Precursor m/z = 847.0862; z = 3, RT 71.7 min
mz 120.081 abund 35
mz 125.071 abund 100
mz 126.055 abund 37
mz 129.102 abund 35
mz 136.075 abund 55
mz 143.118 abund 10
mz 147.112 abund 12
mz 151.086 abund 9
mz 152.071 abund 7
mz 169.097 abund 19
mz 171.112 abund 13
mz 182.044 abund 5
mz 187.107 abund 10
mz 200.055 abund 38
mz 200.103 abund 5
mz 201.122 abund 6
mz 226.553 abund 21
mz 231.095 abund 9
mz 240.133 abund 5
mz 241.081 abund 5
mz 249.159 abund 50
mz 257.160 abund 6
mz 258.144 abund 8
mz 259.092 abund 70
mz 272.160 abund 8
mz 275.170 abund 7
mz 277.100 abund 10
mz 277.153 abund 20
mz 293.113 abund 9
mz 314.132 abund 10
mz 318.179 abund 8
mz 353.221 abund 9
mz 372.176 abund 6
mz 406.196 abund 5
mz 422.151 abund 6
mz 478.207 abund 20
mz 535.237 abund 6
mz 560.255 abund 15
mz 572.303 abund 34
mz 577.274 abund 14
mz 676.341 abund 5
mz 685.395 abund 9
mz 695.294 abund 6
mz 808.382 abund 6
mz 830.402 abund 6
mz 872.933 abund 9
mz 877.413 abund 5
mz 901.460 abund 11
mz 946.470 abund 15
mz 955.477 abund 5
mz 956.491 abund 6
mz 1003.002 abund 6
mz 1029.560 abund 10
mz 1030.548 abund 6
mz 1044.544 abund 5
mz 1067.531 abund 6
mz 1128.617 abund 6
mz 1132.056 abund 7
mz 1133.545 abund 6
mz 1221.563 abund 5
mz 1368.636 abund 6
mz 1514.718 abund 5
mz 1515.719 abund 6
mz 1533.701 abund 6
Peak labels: 147.112: y1 | 275.170: y2 | 572.303: y5 | 685.395: y6 | 901.460: y8 | 1029.560: y9 | 1128.617: y10 | 872.933: y15^2 | 946.470: y16^2 | 1003.002: y17^2 | 1067.531: y18^2 | 1132.056: y19^2 | 277.153: b2 | 406.196: b3 | 535.237: b4 | 129.102: y1-18 | 257.160: y2-18 | 258.144: y2-17 | 249.159: a2 | 372.176: internal EEL | 120.081: imm F | 136.075: imm Y
Ranking: {"LYEELFTEQEEVKTDIPAEQK": 0.99}
Mods: none
Elemental formula: C113H175N25O41
Explained intensity: 39%
Backbone bonds with an ion: 12 of 20
Organism: Fervidobacterium pennivorans
Observed mass: 2538.237 Da
Residues whose order the peaks leave open: L1-Y2, T7-E11, T14-D15, P17-E19

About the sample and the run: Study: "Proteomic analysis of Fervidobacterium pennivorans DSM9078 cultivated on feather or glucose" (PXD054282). Species of origin: Fervidobacterium pennivorans DSM 9078. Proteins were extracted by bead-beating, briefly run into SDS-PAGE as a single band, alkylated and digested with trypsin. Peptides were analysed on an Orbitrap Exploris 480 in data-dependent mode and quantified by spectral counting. Experimental condition: strain: DSM 9078; genome: CP003260. Proteolysis: trypsin. Spectrometer: Orbitrap Exploris 480.